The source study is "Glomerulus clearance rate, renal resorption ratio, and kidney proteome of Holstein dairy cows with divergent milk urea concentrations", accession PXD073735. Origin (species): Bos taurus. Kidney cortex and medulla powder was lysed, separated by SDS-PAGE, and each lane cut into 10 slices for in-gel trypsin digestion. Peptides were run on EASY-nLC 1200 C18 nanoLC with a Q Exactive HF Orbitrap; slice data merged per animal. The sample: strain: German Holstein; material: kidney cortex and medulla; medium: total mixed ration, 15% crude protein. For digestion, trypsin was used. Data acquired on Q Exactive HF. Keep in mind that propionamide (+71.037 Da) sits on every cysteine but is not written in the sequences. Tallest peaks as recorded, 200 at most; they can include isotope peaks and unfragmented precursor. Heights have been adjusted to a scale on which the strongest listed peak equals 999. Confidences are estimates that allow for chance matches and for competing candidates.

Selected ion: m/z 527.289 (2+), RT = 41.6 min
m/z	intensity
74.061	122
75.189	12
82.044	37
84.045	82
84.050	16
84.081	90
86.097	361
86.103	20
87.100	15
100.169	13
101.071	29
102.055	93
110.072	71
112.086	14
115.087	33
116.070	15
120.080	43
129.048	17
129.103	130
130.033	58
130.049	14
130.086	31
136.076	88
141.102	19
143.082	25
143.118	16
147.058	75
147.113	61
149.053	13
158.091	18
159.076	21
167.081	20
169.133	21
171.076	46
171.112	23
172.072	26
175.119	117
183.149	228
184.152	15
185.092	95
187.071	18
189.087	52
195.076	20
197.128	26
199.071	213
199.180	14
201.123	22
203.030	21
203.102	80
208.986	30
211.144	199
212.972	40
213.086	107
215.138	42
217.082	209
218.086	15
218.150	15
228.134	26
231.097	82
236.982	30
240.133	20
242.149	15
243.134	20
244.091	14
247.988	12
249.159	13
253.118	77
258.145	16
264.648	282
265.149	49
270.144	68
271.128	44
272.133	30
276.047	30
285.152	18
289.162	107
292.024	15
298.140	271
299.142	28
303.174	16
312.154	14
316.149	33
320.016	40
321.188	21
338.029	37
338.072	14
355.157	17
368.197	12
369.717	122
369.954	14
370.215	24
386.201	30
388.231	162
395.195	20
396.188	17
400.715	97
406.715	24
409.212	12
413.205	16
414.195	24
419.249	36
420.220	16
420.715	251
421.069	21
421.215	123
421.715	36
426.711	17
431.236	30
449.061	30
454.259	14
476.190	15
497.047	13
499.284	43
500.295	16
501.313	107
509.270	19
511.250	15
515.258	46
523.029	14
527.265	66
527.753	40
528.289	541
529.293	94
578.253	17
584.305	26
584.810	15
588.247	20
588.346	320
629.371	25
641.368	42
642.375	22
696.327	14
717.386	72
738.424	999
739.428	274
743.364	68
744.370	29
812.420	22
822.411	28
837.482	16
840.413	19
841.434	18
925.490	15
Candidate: DTVPLPAGGAR (99%)
Modified residues: none | Theoretical neutral mass: 1052.5615 Da | Intensity explained: 38% | Bonds covered: 7 of 10 | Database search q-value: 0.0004 | Source protein: Phosphoenolpyruvate carboxykinase [GTP], mitochondrial (PCK2, F1MDS3) | Protein positions: 118-128 | Species: Bos taurus | Measured neutral mass: 1052.563 Da | Stretches of unproven order: D1-T2, A7-G8, G9-A10
Fragment matches: immonium T 74.061; immonium L/I 86.097; immonium L/I 13C 87.100; immonium R-NH3 112.086; y_1-NH3 158.091; y_1 175.119; a_2 189.087; b_2-H2O 199.071; b_2 217.082; b_2 13C 218.086; y_6^2+ 264.648; y_6^2+ 13C 265.149; b_3-H2O 298.140; b_3-H2O 13C 299.142; y_3 303.174; b_3 316.149; y_7^2+ 321.188; y_8^2+ 369.717; y_8^2+ 13C 370.215; b_4-H2O 395.195; b_4 413.205; y_9^2+ 419.249; y_5 431.236; y_7 641.368; y_7 13C 642.375; y_8 738.424; y_8 13C 739.428; y_9 837.482